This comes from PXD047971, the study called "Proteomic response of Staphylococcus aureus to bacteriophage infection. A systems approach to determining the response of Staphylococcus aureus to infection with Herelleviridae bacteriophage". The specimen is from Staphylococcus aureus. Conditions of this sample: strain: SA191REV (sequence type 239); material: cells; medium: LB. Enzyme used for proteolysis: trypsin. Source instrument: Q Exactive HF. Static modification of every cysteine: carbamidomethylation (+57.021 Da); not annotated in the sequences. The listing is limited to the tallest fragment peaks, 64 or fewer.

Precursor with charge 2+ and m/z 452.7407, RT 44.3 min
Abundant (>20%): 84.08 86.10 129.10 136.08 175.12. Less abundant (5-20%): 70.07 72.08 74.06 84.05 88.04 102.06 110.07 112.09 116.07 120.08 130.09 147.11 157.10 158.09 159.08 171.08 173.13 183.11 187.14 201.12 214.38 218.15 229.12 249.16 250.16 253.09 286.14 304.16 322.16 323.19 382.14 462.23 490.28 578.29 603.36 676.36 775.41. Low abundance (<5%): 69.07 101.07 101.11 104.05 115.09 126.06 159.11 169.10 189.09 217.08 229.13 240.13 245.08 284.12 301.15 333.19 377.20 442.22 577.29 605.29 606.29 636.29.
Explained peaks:
imm T: 74.06
imm E-H2O: 84.05
imm L/I: 86.10
imm D: 88.04
imm E: 102.06
imm R-NH3: 112.09
y1-NH3: 158.09
y1: 175.12
a2: 201.12
b2: 229.12
y2-NH3: 229.13
y3: 333.19
y4: 462.23
y6: 676.36
Putative IDs: {"LDTLESAR": "98%"}
Modifications: none
Molecular formula: C37H65N11O15
Monoisotopic mass: 903.4662 Da
Error: +0.8 ppm
Matched intensity: 34%
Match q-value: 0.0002